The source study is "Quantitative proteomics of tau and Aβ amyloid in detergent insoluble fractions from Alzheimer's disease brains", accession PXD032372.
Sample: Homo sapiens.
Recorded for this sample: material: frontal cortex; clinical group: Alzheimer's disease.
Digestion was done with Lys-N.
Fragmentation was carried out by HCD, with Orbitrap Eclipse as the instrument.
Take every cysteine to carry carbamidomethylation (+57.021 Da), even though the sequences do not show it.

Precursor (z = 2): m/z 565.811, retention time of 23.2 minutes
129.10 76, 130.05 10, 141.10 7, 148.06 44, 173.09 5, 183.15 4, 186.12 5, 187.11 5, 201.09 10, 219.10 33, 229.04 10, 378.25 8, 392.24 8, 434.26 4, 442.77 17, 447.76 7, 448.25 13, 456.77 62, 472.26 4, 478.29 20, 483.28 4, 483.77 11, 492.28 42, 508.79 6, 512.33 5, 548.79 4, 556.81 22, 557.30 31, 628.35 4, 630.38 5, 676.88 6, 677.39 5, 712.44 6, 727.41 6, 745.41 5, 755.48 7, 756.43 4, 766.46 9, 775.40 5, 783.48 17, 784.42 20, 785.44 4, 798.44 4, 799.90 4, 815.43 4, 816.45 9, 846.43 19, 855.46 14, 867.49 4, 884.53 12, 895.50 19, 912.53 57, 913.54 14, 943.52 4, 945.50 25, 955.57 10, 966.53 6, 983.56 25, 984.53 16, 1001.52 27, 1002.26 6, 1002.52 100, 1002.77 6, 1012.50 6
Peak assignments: {"148.06": "y1 +E", "219.10": "y2 +A", "775.40": "y7", "846.43": "y8 +A", "945.50": "y9 +V", "1002.52": "y10 +G", "186.12": "b2 +KG", "512.33": "b5 +VAR", "712.44": "b7 +LS", "783.48": "b8 +A", "392.24": "b8^2", "912.53": "b9 +E", "456.77": "b9^2", "983.56": "b10 +A", "492.28": "b10^2", "130.05": "y1-H2O", "201.09": "y2-H2O", "766.46": "b8-NH3", "895.50": "b9-NH3", "447.76": "b9-H2O^2", "448.25": "b9-NH3^2", "966.53": "b10-NH3", "483.28": "b10-H2O^2", "483.77": "b10-NH3^2", "884.53": "a9", "955.57": "a10", "556.81": "precursor-H2O^2", "557.30": "precursor-NH3^2"}
Possible identities:
#1 KGVARLSAEAE: 0.99
Modified residues: none | Elemental formula: C47H83N15O17 | Matched intensity: 64% | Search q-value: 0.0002 | Protein: Plectin (PLEC, Q15149) | Measured neutral mass: 1129.607 Da | Stretches of unproven order: L6-S7